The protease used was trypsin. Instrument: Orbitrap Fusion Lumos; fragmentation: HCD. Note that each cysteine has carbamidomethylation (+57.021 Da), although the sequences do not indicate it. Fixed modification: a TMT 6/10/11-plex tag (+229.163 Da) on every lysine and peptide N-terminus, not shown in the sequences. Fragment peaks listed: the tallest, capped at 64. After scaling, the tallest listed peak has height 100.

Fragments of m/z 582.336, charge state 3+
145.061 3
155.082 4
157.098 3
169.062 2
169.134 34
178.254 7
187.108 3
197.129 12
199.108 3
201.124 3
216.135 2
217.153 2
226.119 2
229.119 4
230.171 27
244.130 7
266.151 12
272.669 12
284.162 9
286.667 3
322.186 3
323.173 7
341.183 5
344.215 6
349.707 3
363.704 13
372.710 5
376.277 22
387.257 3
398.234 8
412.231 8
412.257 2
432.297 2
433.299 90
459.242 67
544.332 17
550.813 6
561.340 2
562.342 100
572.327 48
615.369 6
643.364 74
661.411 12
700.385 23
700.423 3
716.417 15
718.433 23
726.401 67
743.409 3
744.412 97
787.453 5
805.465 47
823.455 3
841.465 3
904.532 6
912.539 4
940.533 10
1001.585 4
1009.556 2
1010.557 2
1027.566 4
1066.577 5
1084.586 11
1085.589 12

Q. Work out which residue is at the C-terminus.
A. Lysine, i.e. K.

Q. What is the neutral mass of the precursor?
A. 1743.986 Da, obtained as 3 × (m/z − 1.00728).

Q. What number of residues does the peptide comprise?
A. 13 amino acid residues.

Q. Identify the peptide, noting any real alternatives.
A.
- NDIATPVSGVEGK	secure

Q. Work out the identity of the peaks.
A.
internal SG: 145.06
internal GV: 157.10
internal PV-CO: 169.13
internal VS: 187.11
internal PV: 197.13
internal TP: 199.11
internal DI-CO: 201.12
y2++: 217.15
internal VSG-H2O: 226.12
internal DI: 229.12
cleaved tag: 230.17
internal VSG: 244.13
internal PVS-H2O: 266.15
y3-H2O++: 272.67
internal PVS: 284.16
internal PVSG: 341.18
b1: 344.22
y1: 376.28
y2: 433.30
b2: 459.24
a3: 544.33
y3: 562.34
b3: 572.33
a4: 615.37
b4: 643.36
y4: 661.41
y5-H2O: 700.42
a5: 716.42
y5: 718.43
b5-H2O: 726.40
b5: 744.41
y6-H2O: 787.45
y6: 805.47
b6-H2O: 823.46
b6: 841.47
y7: 904.53
a7: 912.54
b7: 940.53
y8: 1001.59
b8-H2O: 1009.56
b8-H2O 13C: 1010.56
b8: 1027.57
b9-H2O: 1066.58
b9: 1084.59
b9 13C: 1085.59

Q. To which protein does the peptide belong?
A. Flagellar hook-associated protein 2 (Dhaf_4166, B8FTT2), residues 356 to 368.

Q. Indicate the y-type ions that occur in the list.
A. y1, y2, y3, y4, y5, y6, y7 and y8.

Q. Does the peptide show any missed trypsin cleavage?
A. It has none.